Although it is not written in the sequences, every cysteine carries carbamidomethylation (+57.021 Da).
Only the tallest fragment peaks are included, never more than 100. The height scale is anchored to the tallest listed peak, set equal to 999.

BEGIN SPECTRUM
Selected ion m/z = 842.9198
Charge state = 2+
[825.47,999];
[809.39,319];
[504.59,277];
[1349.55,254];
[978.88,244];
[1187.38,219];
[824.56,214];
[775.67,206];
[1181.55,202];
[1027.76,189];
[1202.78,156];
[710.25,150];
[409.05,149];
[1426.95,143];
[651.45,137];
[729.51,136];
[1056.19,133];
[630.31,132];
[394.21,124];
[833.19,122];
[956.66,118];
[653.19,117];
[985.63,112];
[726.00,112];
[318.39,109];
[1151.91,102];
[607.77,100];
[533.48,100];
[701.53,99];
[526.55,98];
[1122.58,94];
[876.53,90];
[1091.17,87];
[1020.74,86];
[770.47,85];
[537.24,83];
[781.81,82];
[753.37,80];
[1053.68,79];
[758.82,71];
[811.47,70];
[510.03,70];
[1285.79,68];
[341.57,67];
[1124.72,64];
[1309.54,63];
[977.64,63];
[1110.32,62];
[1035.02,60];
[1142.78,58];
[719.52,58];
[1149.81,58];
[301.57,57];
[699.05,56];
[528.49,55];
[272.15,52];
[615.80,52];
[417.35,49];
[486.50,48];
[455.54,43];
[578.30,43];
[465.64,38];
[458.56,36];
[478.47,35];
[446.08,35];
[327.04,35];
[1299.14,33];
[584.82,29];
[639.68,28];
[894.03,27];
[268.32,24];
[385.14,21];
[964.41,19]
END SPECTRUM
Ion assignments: y3 (318.39); y4 (417.35); y5 (504.59); y6 (651.45); y8 (809.39); y9 (956.66); y10²⁺ (528.49); y11 (1202.78); b6 (630.31); b7 (729.51); b8 (876.53); b9 (977.64); b11 (1181.55); y5-H2O (486.50); a5 (455.54); a7 (701.53)
Assignment: [Delta:H(2)C(2)]-GGDINFVFTGFSVNGK
Confidence in the match: 0.90
Alternatives: none
Monoisotopic mass: 1683.8257 Da | Cleavages seen: 9 of 15 | Precursor neutral mass: 1683.825 Da | Order not fixed by the main ion series: G1-N5, N14-K16

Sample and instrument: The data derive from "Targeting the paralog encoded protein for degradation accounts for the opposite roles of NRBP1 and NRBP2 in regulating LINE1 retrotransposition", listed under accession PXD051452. The biological source of the sample is Homo sapiens. Experimental condition: strain: MCF-7; material: cells; extract: immunoprecipitate, in-gel trypsin digest. The peptides result from digestion with trypsin. Low-resolution MS/MS; allow 0.5 m/z on fragment masses.